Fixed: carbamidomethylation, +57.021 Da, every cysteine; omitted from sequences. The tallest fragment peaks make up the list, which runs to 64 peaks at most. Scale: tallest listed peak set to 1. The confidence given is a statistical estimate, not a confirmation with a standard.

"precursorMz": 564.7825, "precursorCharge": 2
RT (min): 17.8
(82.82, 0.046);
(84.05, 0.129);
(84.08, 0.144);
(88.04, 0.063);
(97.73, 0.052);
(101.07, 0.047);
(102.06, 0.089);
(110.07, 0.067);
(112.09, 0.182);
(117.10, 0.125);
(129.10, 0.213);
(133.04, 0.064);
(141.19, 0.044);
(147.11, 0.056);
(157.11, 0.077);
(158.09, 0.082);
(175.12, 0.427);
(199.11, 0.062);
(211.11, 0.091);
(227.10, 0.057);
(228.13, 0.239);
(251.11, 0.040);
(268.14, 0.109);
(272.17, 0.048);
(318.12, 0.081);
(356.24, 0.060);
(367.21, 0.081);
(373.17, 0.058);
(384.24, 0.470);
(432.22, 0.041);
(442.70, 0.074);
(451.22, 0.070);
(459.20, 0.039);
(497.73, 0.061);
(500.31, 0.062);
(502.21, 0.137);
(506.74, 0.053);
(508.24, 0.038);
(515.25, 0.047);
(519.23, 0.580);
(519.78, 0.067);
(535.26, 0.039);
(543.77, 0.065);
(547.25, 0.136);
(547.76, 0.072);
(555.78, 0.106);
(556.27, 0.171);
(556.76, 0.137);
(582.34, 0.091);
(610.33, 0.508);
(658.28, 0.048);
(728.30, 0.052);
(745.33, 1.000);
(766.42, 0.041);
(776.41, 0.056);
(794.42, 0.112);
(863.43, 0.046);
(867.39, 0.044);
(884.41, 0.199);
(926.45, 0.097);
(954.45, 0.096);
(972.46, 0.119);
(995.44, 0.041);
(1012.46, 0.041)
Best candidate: VQRPEPSCR
Conf.: 99%
Modified residues: only the fixed ones
Elemental formula: C45H77N17O15S
Error: -0.1 ppm
Backbone bonds with an ion: 6 of 8
Organism: Mus musculus
Measured neutral mass: 1127.550 Da
Residues whose order the peaks leave open: P4-E5, P6-S7
Assignments: E-H2O immonium at 84.05 | Q immonium at 101.07 | E immonium at 102.06 | R-NH3 immonium at 112.09 | C(cam) immonium at 133.04 | y1-H2O at 157.11 | y1-NH3 at 158.09 | y1 at 175.12 | internal PE-CO at 199.11 | b2-NH3 at 211.11 | internal PE at 227.10 | b2 at 228.13 | y4-H2O++ at 251.11 | y2-NH3 at 318.12 | a3 at 356.24 | b3-NH3 at 367.21 | y6++ at 373.17 | b3 at 384.24 | y7-NH3++ at 442.70 | y7++ at 451.22 | y4-NH3 at 502.21 | y8-NH3++ at 506.74 | y8++ at 515.25 | precursor-H2O++ at 555.78 | precursor-NH3++ at 556.27 | a5 at 582.34 | b5 at 610.33 | y6-NH3 at 728.30 | y6 at 745.33 | a7 at 766.42 | b7 at 794.42 | y7-NH3 at 884.41 | a8 at 926.45 | b8 at 954.45 | y8-NH3 at 1012.46

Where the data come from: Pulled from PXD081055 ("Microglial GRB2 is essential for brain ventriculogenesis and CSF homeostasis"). Sample: Mus musculus. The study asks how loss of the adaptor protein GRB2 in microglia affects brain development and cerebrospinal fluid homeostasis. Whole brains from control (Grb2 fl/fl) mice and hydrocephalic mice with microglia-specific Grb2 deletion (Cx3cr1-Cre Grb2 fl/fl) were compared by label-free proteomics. Recorded for this sample: material: whole brain; genotype: wild type (Grb2 fl/fl control). Peptides were generated by digestion with trypsin. Run on Q Exactive Plus, fragmented with HCD.